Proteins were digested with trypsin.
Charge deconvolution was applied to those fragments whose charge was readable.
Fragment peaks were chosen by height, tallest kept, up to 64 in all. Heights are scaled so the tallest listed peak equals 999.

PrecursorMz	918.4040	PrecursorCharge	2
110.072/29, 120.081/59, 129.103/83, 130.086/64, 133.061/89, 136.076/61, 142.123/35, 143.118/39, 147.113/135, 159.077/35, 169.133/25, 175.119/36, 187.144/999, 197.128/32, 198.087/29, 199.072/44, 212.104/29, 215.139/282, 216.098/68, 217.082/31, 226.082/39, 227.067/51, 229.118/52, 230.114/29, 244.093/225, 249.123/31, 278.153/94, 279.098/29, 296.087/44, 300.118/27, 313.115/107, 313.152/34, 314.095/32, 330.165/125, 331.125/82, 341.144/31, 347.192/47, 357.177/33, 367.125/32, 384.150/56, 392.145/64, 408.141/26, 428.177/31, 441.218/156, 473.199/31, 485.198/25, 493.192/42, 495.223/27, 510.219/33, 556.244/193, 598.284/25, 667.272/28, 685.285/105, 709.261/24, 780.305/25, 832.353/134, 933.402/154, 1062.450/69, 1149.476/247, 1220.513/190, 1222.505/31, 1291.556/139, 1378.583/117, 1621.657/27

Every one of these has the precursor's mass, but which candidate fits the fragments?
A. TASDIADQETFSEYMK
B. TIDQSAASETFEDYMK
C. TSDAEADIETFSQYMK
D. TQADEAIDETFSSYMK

Answer: B
b and y ions matched to peaks: 4 for A, 15 for B, 3 for C and 4 for D.

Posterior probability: 0.99
Ions assigned: 120.08 -> imm(F), 129.10 -> y1-H2O, 130.09 -> y1-NH3, 136.08 -> imm(Y), 147.11 -> y1, 159.08 -> int SA, 187.14 -> a2, 197.13 -> b2-H2O, 198.09 -> int QS-H2O, 199.07 -> int SE-H2O, 212.10 -> int SAA-H2O, 215.14 -> b2, 216.10 -> int QS, 217.08 -> int SE, 229.12 -> int ID, 230.11 -> int SAA, 244.09 -> int DQ, 249.12 -> int TF, 278.15 -> y2, 279.10 -> int DY, 313.12 -> int DQS-H2O, 330.17 -> b3, 331.13 -> int DQS, 357.18 -> int IDQ, 392.15 -> int FED, 408.14 -> int EDY, 441.22 -> y3, 493.19 -> int TFED, 556.24 -> y4, 598.28 -> b6-H2O, 667.27 -> y5-H2O, 685.29 -> y5, 832.35 -> y6, 933.40 -> y7, 1062.45 -> y8, 1149.48 -> y9, 1220.51 -> y10, 1291.56 -> y11, 1378.58 -> y12, 1621.66 -> y14